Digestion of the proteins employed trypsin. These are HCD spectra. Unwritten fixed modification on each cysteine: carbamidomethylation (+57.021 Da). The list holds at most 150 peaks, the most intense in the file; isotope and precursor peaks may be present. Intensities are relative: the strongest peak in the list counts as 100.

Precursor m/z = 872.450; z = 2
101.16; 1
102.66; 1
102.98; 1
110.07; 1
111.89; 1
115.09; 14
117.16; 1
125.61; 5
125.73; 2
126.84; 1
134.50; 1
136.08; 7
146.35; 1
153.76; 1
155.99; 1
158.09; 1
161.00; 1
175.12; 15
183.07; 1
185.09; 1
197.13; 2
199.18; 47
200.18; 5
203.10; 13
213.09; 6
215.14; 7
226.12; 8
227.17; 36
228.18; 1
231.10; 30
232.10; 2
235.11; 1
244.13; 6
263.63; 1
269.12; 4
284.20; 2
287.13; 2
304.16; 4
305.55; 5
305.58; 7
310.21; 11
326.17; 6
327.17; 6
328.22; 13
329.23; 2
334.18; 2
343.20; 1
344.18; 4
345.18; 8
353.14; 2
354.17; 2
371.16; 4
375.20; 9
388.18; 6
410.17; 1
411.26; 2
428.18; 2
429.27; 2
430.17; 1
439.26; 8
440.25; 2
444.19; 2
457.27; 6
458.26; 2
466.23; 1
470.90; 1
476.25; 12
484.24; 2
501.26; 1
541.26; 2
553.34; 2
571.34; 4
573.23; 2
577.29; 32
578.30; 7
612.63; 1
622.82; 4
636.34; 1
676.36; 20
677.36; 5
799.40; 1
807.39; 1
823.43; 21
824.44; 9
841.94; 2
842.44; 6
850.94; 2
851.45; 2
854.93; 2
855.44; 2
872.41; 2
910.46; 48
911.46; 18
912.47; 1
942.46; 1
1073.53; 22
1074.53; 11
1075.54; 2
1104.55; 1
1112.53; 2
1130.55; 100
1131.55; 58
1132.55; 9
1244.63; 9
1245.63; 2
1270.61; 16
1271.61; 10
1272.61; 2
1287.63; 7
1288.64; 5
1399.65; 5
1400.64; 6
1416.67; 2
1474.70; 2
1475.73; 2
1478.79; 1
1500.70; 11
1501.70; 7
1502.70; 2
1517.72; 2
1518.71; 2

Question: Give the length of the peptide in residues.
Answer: It contains 15 residues.

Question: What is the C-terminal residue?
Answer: Arginine, written R.

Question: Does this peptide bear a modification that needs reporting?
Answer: Yes, it is modified: citrullination on R5.

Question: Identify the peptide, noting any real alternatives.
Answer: ILTER[+0.9840]GYSFVTTAER (0.90)

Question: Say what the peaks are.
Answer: 175.12 y1, 304.16 y2, 375.20 y3, 476.25 y4, 577.29 y5, 676.36 y6, 823.43 y7, 910.46 y8, 1073.53 y9, 1130.55 y10, 1287.63 y11, 1416.67 y12, 1517.72 y13, 227.17 b2, 328.22 b3, 457.27 b4, 158.09 y1-NH3, 287.13 y2-NH3, 1112.53 y10-H2O, 1270.61 y11-NH3, 1399.65 y12-NH3, 1500.70 y13-NH3, 807.39 y14-NH3 2+, 310.21 b3-H2O, 439.26 b4-H2O, 199.18 a2, 429.27 a4, 185.09 TT-H2O internal, 197.13 LT-H2O internal, 203.10 TT internal, 213.09 TE-H2O internal, 215.14 LT internal, 231.10 TE internal, 235.11 SF internal, 326.17 LTE-H2O internal, 334.18 SFV internal, 344.18 LTE internal, 388.18 TER[+0.9840] internal, 501.26 LTER[+0.9840] internal, 136.08 Y immonium, 200.18 a2 iso1, 228.18 b2 iso1, 232.10 TE internal iso1, 329.23 b3 iso1, 578.30 y5 iso1, 677.36 y6 iso1, 824.44 y7 iso1, 911.46 y8 iso1, 912.47 y8 iso2, 1074.53 y9 iso1, 1075.54 y9 iso2, 1131.55 y10 iso1, 1132.55 y10 iso2, 1271.61 y11-NH3 iso1, 1272.61 y11-NH3 iso2, 1288.64 y11 iso1, 1400.64 y12-NH3 iso1, 1501.70 y13-NH3 iso1, 1502.70 y13-NH3 iso2, 1518.71 y13 iso1

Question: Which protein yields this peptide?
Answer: Actin, alpha skeletal muscle (Acta1, P68134), residues 194 to 208 (shared; other genes: 4).

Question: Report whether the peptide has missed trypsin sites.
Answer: None present.

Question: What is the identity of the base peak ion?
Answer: The ion observed at m/z 1130.55 is y10. It represents the last 10 residues (GYSFVTTAER), charge 1+.

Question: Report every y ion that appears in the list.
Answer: y1, y2, y3, y4, y5, y6, y7, y8, y9, y10, y11, y12 and y13.